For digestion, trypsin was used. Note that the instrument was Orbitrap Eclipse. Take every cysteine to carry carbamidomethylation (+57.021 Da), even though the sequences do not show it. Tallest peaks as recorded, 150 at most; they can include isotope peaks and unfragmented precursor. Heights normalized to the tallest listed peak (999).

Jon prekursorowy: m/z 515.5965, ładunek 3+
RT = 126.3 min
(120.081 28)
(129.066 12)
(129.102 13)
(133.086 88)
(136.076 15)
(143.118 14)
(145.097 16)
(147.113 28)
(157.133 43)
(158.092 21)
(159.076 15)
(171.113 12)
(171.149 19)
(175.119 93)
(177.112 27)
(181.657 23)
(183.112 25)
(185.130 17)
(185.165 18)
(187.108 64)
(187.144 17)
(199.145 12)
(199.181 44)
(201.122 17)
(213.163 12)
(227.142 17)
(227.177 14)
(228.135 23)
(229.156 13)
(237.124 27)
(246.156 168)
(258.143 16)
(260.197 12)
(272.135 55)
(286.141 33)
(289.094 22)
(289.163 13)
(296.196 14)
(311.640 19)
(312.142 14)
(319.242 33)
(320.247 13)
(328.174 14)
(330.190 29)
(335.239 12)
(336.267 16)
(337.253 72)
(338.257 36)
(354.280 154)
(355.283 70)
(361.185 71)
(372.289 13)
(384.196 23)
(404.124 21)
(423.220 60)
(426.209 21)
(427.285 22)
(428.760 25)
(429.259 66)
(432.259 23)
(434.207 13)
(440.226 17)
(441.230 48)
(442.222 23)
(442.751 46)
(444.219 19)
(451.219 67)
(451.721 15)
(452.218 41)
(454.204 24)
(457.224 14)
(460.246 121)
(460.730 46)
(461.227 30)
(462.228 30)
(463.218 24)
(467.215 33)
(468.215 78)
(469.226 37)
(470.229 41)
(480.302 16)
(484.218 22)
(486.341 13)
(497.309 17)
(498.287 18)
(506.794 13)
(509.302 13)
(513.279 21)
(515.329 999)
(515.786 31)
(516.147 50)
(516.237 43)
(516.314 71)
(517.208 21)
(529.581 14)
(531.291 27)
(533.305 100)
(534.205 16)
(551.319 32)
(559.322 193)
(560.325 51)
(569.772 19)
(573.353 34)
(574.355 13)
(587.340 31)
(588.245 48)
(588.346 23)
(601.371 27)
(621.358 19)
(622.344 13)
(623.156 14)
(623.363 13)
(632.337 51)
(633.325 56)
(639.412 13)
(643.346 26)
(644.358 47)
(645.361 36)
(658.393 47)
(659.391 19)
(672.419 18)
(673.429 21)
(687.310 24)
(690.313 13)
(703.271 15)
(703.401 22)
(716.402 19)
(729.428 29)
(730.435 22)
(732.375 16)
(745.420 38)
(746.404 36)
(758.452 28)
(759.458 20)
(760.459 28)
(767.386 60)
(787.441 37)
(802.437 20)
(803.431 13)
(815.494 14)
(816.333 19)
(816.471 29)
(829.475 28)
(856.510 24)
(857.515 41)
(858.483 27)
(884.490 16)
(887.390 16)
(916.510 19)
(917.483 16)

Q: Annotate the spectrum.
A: 175.119 (y1); 246.156 (y2); 361.185 (y3); 460.246 (y4); 559.322 (y5); 658.393 (y6); 729.428 (y7); 858.483 (y8); 185.130 (b2); 517.208 (b5); 588.245 (b6); 687.310 (b7); 887.390 (b9); 158.092 (y1-NH3); 157.133 (a2); 228.135 (GAV internal); 286.141 (VDA internal); 289.094 (CGA internal); 404.124 (DCGA internal); 560.325 (y5 isotope); 659.391 (y6 isotope); 730.435 (y7 isotope)

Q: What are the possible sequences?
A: ALDCGAVEAVVVDAR (prob. 99%)

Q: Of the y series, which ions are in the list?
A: y1, y2, y3, y4, y5, y6, y7 and y8.

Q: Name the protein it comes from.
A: Argininosuccinate synthase (argG, P9WPW7), residues 51 to 65.

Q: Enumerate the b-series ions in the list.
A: b2, b5, b6, b7 and b9.